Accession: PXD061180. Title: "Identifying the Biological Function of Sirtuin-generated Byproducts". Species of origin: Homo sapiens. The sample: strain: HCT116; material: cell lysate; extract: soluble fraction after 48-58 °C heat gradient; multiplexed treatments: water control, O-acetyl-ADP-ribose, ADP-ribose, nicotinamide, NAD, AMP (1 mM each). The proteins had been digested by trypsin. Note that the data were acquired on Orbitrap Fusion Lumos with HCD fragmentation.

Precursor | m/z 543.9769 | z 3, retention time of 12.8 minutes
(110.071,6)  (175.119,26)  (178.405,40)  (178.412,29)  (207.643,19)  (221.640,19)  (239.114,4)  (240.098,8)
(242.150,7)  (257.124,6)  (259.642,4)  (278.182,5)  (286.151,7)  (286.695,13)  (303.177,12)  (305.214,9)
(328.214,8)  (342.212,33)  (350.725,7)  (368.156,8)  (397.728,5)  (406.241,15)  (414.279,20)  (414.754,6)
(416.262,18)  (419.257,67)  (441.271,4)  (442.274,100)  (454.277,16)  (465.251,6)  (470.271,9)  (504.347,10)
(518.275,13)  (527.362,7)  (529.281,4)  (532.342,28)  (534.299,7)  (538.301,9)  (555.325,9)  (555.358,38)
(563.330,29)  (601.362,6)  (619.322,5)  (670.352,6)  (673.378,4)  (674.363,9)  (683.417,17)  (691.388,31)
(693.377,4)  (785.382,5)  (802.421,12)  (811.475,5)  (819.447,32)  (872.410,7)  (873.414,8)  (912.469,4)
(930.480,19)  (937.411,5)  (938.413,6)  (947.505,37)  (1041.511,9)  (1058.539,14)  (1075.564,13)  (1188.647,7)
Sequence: [TMTpro]-HLQQQQFLQR, probability 0.99
PTMs: a TMTpro tag on the N-terminus
Error: +1.0 ppm
Explained intensity: 61%
Bonds covered: 9 of 9
Protein match: Mastermind-like protein 1 (MAML1, Q92585)
Species: Homo sapiens
Residues the ladder does not order: none
Annotated peaks: 110.071 imm(H); 175.119 y1; 221.640 b1²⁺; 242.150 LQ internal; 257.124 QQ internal; 278.182 b2²⁺; 286.151 y2-NH3; 303.177 y2; 305.214 intact tag; 342.212 b3²⁺; 397.728 b4-NH3²⁺; 406.241 b4²⁺; 414.279 a1; 416.262 y3; 442.274 b1; 470.271 b5²⁺; 527.362 a2; 534.299 b6²⁺; 538.301 parent-NH3³⁺; 555.358 b2; 563.330 y4; 674.363 y5-NH3; 683.417 b3; 691.388 y5; 802.421 y6-NH3; 811.475 b4; 819.447 y6; 930.480 y7-NH3; 947.505 y7; 1058.539 y8-NH3; 1075.564 y8; 1188.647 y9